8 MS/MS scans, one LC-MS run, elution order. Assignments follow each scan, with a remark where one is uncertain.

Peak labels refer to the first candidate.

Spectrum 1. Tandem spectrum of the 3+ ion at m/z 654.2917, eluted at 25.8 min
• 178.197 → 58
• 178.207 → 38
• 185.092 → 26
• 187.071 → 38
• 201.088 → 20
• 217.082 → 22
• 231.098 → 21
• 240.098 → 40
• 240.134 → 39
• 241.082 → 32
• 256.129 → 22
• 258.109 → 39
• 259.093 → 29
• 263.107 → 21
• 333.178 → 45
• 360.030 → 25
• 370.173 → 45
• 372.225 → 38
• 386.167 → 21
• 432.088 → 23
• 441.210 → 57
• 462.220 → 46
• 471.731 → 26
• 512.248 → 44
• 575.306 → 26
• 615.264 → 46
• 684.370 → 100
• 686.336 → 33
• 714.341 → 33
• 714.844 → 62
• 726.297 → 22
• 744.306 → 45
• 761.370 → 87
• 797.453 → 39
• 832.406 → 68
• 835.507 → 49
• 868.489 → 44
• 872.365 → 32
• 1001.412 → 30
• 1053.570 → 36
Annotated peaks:
| m/z | ion |
|---|---|
| 333.178 | y3 +KEG |
| 462.220 | y4 +E |
| 575.306 | y5 +I |
| 761.370 | y7 +GE |
| 832.406 | y8 +A |
| 615.264 | b5 |
| 744.306 | b6 +E |
| 872.365 | b7 +Q |
| 1001.412 | b8 +E |
| 187.071 | y2-H2O |
| 686.336 | y6-H2O |
| 471.731 | y9-H2O^2 |
| 726.297 | b6-H2O |
| 240.098 | internal AGE-H2O |
| 258.109 | internal AGE |
| 386.167 | internal QEQ |
Candidate sequences:
1. QVEEEEQEQAGEIEKEG: probable
Calculated mass: 1959.8545 Da
Explained intensity: 41%

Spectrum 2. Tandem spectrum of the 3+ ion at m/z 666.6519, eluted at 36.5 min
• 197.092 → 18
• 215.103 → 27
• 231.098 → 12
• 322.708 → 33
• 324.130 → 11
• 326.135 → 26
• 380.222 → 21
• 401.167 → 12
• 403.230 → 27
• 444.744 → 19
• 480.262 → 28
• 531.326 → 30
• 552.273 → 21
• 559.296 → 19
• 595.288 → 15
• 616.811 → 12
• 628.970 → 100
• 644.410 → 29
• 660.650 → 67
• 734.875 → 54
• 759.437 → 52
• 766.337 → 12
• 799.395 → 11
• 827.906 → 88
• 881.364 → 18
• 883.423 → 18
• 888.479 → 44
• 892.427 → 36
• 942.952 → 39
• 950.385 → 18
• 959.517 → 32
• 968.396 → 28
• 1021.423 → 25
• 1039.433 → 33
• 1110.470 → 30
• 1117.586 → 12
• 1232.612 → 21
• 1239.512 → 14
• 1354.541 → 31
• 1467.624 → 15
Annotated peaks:
| m/z | ion |
|---|---|
| 403.230 | y4 |
| 531.326 | y5 +K |
| 644.410 | y6 +L |
| 322.708 | y6^2 |
| 759.437 | y7 +D |
| 380.222 | y7^2 |
| 888.479 | y8 +E |
| 444.744 | y8^2 |
| 959.517 | y9 +A |
| 480.262 | y9^2 |
| 1117.586 | y11 +SA |
| 559.296 | y11^2 |
| 1232.612 | y12 +D |
| 616.811 | y12^2 |
| 734.875 | y14^2 +HV |
| 799.395 | y15^2 +E |
| 827.906 | y16^2 +G |
| 552.273 | y16^3 |
| 892.427 | y17^2 +E |
| 595.288 | y17^3 |
| 942.952 | y18^2 +T |
| 628.970 | y18^3 |
| 215.103 | b2 +(ac)-AT |
| 401.167 | b4 +EG |
| 766.337 | b7 +EHV |
| 881.364 | b8 +D |
| 968.396 | b9 +S |
| 1039.433 | b10 +A |
| 1110.470 | b11 +A |
| 1239.512 | b12 +E |
| 1354.541 | b13 +D |
| 1467.624 | b14 +L |
| 883.423 | y17-H2O^2 |
| 197.092 | b2-H2O |
| 326.135 | b3-H2O |
| 950.385 | b9-H2O |
| 1021.423 | b10-H2O |
| 660.650 | precursor-H2O^3 |
| 231.098 | internal TE |
| 324.130 | internal GEH |
Candidate sequences:
1. (ac)-ATEGEHVDSAAEDLKNAAK: confident
Calculated mass: 1996.9338 Da
Explained intensity: 100%

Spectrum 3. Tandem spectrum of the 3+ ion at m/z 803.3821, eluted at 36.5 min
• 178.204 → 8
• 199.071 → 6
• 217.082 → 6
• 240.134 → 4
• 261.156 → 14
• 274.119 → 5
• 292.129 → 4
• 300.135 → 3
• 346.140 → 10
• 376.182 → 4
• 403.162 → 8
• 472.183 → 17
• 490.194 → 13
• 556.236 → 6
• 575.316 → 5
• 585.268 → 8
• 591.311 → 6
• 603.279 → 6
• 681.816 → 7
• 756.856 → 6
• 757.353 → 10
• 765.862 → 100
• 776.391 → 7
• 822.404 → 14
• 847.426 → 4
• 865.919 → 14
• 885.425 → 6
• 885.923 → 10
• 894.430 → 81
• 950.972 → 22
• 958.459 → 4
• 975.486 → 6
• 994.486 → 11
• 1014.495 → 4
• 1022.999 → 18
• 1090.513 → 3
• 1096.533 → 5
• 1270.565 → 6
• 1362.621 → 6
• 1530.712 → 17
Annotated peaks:
| m/z | ion |
|---|---|
| 261.156 | y2 +NK |
| 376.182 | y3 +D |
| 591.311 | y5 +SK |
| 776.391 | y7 +GQ |
| 847.426 | y8 +A |
| 1090.513 | y10 +DQ |
| 1362.621 | y13 +GSQ |
| 681.816 | y13^2 |
| 1530.712 | y15 +PA |
| 765.862 | y15^2 |
| 822.404 | y16^2 +L |
| 865.919 | y17^2 +S |
| 894.430 | y18^2 +G |
| 950.972 | y19^2 +I |
| 994.486 | y20^2 +S |
| 1022.999 | y21^2 +G |
| 1096.533 | y22^2 +F |
| 217.082 | b2 +ES |
| 975.486 | b10 |
| 958.459 | y9-NH3 |
| 756.856 | y15-H2O^2 |
| 757.353 | y15-NH3^2 |
| 885.425 | y18-H2O^2 |
| 885.923 | y18-NH3^2 |
| 1014.495 | y21-NH3^2 |
| 199.071 | b2-H2O |
| 346.140 | b3-H2O |
| 403.162 | b4-H2O |
| 490.194 | b5-H2O |
| 603.279 | b6-H2O |
| 274.119 | internal SFG-H2O |
| 292.129 | internal SFG |
| 556.236 | internal PAGSQD |
Candidate sequences:
1. ESFGSIGSLPAGSQDQAGQSKDNK: confident
Calculated mass: 2407.1252 Da
Explained intensity: 90%

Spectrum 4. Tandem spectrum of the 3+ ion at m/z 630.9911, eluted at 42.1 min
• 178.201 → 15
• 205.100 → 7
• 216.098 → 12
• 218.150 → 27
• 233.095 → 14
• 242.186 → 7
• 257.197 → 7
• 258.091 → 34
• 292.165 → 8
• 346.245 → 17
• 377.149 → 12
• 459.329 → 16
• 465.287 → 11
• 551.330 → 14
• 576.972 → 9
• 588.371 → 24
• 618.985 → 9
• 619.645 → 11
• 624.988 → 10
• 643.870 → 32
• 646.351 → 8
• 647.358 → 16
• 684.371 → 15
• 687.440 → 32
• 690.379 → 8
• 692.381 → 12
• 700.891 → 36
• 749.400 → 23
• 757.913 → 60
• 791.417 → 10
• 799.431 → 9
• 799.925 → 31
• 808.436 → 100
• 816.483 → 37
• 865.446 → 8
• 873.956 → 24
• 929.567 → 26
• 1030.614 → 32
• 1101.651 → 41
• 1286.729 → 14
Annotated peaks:
| m/z | ion |
|---|---|
| 218.150 | y2 +KA |
| 346.245 | y3 +K |
| 459.329 | y4 +L |
| 588.371 | y5 +E |
| 687.440 | y6 +V |
| 816.483 | y7 +E |
| 929.567 | y8 +I |
| 465.287 | y8^2 |
| 1030.614 | y9 +T |
| 1101.651 | y10 +A |
| 551.330 | y10^2 |
| 1286.729 | y12 +GQ |
| 643.870 | y12^2 |
| 700.891 | y13^2 +N |
| 757.913 | y14^2 +N |
| 808.436 | y15^2 +T |
| 873.956 | y16^2 +M |
| 377.149 | b4 |
| 692.381 | y13-NH3^2 |
| 749.400 | y14-NH3^2 |
| 799.431 | y15-H2O^2 |
| 799.925 | y15-NH3^2 |
| 865.446 | y16-NH3^2 |
| 258.091 | b3-H2O |
| 624.988 | precursor-H2O^3 |
| 205.100 | internal MT-CO |
| 216.098 | internal TN |
| 233.095 | internal MT |
| 242.186 | internal LK |
| 257.197 | internal KK |
Candidate sequences:
1. GSMTNNGQATIEVELKKA: possible
2. GSMTNNGQATLEVELKKA: possible
The sequence fits with Ile and with Leu.

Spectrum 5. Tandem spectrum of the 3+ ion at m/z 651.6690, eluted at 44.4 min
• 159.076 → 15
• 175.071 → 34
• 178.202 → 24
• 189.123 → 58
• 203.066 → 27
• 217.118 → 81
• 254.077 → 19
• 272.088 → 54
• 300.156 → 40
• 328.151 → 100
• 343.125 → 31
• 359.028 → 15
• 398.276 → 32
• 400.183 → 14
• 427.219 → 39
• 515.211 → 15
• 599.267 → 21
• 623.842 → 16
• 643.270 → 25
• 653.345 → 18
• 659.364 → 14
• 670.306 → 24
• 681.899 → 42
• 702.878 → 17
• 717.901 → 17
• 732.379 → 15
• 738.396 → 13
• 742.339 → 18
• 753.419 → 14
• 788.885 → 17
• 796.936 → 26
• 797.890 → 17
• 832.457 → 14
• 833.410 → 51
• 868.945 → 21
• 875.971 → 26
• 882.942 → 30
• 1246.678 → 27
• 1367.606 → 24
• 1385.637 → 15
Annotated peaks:
| m/z | ion |
|---|---|
| 189.123 | y2 +LG |
| 717.901 | y15^2 |
| 753.419 | y16^2 +A |
| 796.936 | y17^2 +S |
| 832.457 | y18^2 +A |
| 875.971 | y19^2 +S |
| 203.066 | b2 +DS |
| 1367.606 | b15 |
| 797.890 | b17^2 +KV |
| 833.410 | b18^2 +A |
| 882.942 | b19^2 +V |
| 272.088 | b3-H2O |
| 343.125 | b4-H2O |
| 788.885 | b17-H2O^2 |
| 175.071 | a2 |
| 398.276 | internal KVAV |
Candidate sequences:
1. DSSASAGPKSGSSTFKVAVLG: probable
Calculated mass: 1951.9851 Da
Explained intensity: 42%

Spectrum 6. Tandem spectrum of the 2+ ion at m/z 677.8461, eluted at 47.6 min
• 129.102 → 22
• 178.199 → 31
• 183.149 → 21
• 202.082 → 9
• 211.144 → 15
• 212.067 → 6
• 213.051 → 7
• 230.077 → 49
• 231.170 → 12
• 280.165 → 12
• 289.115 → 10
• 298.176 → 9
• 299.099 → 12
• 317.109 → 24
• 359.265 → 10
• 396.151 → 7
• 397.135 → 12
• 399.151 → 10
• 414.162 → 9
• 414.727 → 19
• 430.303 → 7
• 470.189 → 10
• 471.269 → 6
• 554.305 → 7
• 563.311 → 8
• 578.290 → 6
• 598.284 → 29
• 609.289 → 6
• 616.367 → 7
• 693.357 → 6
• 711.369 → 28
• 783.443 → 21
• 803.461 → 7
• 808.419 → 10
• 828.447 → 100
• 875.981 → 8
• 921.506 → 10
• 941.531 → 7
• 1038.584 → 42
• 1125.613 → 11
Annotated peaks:
| m/z | ion |
|---|---|
| 231.170 | y2 +LV |
| 359.265 | y3 +K |
| 430.303 | y4 +A |
| 616.367 | y6 +AD |
| 828.447 | y8 +PD |
| 414.727 | y8^2 |
| 941.531 | y9 +L |
| 471.269 | y9^2 |
| 1038.584 | y10 +P |
| 1125.613 | y11 +S |
| 563.311 | y11^2 |
| 230.077 | b2 +DN |
| 317.109 | b3 +S |
| 414.162 | b4 +P |
| 554.305 | y11-H2O^2 |
| 212.067 | b2-H2O |
| 213.051 | b2-NH3 |
| 299.099 | b3-H2O |
| 396.151 | b4-H2O |
| 397.135 | b4-NH3 |
| 202.082 | a2 |
| 289.115 | a3 |
| 183.149 | internal PL-CO |
| 211.144 | internal PL |
| 280.165 | internal SPL-H2O |
| 298.176 | internal SPL |
| 399.151 | internal PDAD |
| 470.189 | internal PDADA |
| 598.284 | internal PDADAK |
| 609.289 | internal PLPDAD |
Candidate sequences:
1. DNSPLPDADAKLV: confident
Calculated mass: 1353.6776 Da
Explained intensity: 77%

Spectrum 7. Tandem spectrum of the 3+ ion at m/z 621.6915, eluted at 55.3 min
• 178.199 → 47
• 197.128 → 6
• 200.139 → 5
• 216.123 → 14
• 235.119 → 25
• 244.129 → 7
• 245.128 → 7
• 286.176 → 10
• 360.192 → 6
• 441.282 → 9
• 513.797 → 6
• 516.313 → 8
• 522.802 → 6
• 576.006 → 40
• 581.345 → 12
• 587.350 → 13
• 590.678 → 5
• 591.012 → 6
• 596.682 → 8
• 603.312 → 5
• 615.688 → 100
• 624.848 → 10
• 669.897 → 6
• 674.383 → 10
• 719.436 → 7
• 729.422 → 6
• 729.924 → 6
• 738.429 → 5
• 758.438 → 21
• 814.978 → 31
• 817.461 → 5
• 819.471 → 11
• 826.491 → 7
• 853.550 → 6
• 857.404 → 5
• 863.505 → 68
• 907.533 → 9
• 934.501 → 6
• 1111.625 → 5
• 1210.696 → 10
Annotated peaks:
| m/z | ion |
|---|---|
| 516.313 | y6 |
| 819.471 | y9 +GFV |
| 934.501 | y10 +D |
| 758.438 | y15^2 |
| 814.978 | y16^2 +L |
| 863.505 | y17^2 +P |
| 576.006 | y17^3 |
| 235.119 | b2 +HP |
| 522.802 | b9^2 |
| 624.848 | b11^2 +GF |
| 674.383 | b12^2 +V |
| 738.429 | b13^2 +K |
| 513.797 | b9-H2O^2 |
| 729.422 | b13-H2O^2 |
| 615.688 | precursor-H2O^3 |
| 729.924 | b13-H2O^2 13C |
Candidate sequences:
1. HPLLNRVVDGFVKVGGVG: probable
Calculated mass: 1862.0527 Da
Explained intensity: 62%

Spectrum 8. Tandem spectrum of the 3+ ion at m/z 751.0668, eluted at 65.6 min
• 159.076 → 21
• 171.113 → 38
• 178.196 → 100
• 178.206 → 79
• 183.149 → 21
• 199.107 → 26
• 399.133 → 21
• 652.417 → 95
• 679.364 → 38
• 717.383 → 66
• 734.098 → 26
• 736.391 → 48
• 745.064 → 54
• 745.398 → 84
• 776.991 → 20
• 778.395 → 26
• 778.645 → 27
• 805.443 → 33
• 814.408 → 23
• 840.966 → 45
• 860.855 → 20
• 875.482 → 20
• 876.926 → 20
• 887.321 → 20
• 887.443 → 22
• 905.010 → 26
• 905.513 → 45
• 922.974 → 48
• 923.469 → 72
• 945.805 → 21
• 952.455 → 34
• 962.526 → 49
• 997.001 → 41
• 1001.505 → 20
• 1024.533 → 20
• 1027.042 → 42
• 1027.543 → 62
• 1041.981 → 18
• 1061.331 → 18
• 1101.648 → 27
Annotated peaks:
| m/z | ion |
|---|---|
| 805.443 | y15^2 |
| 840.966 | y16^2 +A |
| 905.010 | y17^2 +K |
| 962.526 | y18^2 +D |
| 1027.042 | y19^2 +E |
| 717.383 | y20^3 +P |
| 199.107 | b2 +TP |
| 778.395 | b15^2 |
| 887.443 | b17^2 +FA |
| 922.974 | b18^2 +A |
| 171.113 | a2 |
| 745.064 | precursor-H2O^3 |
| 745.398 | precursor-NH3^3 |
| 905.513 | y17^2 13C |
| 923.469 | b18^2 13C |
| 1027.543 | y19^2 13C |
Candidate sequences:
1. TPEDKASAGARIFPNFAAFLK: probable
Calculated mass: 2250.1797 Da
Explained intensity: 48%

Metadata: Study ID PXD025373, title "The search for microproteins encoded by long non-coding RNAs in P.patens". The sample was taken from Physcomitrium patens. The sample: material: gametophore; extract: endogenous peptides. The workflow contained no protease digestion step. The fragmentation method was HCD, and the measurements were made on Q Exactive HF.